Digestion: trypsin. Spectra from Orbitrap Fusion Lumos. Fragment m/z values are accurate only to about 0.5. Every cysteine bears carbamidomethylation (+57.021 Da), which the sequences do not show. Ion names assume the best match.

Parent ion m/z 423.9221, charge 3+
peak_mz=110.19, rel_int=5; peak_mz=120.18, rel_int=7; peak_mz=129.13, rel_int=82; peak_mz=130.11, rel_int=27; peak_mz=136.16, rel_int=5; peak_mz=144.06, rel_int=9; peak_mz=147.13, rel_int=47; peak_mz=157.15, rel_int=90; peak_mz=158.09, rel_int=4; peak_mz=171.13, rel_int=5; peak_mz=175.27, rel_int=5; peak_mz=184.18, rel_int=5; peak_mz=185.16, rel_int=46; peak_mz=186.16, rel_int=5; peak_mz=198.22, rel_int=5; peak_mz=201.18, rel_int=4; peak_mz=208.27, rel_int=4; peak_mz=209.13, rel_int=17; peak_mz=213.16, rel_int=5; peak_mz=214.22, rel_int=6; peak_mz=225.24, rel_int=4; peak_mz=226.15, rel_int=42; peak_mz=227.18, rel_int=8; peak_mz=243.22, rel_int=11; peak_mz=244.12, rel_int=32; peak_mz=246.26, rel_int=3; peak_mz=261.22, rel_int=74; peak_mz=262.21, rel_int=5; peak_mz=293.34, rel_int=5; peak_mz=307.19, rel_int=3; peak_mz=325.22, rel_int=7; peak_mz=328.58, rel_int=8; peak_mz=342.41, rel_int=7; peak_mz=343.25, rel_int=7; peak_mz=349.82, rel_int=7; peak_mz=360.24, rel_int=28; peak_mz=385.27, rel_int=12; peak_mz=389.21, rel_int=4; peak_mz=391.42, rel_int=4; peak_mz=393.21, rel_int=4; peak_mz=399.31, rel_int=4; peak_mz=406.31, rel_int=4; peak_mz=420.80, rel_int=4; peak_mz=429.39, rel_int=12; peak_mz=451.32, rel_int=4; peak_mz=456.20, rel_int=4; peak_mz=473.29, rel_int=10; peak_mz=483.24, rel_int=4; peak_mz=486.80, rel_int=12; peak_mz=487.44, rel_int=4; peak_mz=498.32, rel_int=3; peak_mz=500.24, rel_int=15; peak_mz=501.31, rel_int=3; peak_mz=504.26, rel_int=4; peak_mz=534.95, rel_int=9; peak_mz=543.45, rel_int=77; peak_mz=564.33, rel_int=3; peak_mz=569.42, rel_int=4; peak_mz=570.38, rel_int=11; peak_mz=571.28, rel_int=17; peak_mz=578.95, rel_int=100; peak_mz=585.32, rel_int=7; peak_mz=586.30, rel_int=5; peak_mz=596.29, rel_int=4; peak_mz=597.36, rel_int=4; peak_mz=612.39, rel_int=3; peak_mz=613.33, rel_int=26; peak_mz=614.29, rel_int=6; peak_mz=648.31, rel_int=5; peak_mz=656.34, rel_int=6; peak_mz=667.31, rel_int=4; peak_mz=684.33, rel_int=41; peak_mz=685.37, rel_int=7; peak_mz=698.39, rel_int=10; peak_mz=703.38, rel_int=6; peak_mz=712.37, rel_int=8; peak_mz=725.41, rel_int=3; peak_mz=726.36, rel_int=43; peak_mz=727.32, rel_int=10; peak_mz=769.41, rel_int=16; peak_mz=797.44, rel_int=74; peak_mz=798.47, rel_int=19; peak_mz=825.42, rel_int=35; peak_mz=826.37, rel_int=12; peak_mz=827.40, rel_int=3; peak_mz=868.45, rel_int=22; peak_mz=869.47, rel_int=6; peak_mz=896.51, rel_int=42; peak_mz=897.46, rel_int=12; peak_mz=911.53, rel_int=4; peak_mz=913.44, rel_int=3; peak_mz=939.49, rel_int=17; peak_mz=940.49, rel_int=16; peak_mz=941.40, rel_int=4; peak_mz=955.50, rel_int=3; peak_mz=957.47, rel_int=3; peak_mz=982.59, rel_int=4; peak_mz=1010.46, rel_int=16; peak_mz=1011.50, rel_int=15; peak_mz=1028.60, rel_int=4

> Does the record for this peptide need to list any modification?
No, there is none to report.

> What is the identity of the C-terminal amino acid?
Lysine (K).

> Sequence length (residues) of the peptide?
Number of residues: 11.

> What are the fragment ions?
147.13: y1 +K
261.22: y2 +N
360.24: y3 +V
473.29: y4 +I
429.39: y7++ +RDI
486.80: y8++ +D
543.45: y9++ +L
578.95: y10++ +A
185.16: b2 +LA
684.33: b6
797.44: b7 +I
399.31: b7++
129.13: y1-H2O
243.22: y2-H2O
244.12: y2-NH3
157.15: a2
385.27: a4
685.37: b6 13C
798.47: b7 13C

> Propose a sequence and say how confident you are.
LALDRDIIVNK (confidence 99%)